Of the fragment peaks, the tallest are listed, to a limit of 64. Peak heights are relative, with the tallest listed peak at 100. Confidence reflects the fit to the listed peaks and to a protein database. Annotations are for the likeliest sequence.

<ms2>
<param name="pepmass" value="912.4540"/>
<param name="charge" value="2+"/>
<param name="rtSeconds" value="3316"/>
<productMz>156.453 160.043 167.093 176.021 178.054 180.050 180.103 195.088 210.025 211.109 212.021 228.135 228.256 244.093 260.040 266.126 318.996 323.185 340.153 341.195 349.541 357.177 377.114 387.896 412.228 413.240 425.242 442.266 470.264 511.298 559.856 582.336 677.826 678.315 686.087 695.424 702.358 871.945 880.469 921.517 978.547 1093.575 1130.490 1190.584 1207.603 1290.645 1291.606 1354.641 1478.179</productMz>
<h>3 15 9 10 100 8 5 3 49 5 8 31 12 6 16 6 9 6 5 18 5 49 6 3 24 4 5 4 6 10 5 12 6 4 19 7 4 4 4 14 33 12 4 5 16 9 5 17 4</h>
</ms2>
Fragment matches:
341.195 → y2 +H[+57.0215]K
412.228 → y3 +A
511.298 → y4 +V
582.336 → y5 +A
695.424 → y6 +L
921.517 → y8 +PE
978.547 → y9 +G
1093.575 → y10 +D
1207.603 → y11 +N
1354.641 → y12 +M[+15.9949]
677.826 → y12++
228.135 → b2 +LN
357.177 → b3 +E
470.264 → b4 +I
323.185 → y2-H2O
1190.584 → y11-NH3
1290.645 → y12-CH4SO
211.109 → b2-NH3
340.153 → b3-NH3
442.266 → a4
244.093 → int(NE)
266.126 → int(AH[+57.0215])
377.114 → int(M[+15.9949]ND)
413.240 → int(ELAV)
Suggested sequence: LNEIM[+15.9949]NDGPELAVAH[+57.0215]K
Conf.: 75%
Next best: anything else [25%]

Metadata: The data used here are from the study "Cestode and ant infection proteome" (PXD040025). This one is from Temnothorax nylanderi. The proteins had been digested by trypsin. Acquisition details: instrument Q Exactive HF, fragmentation HCD.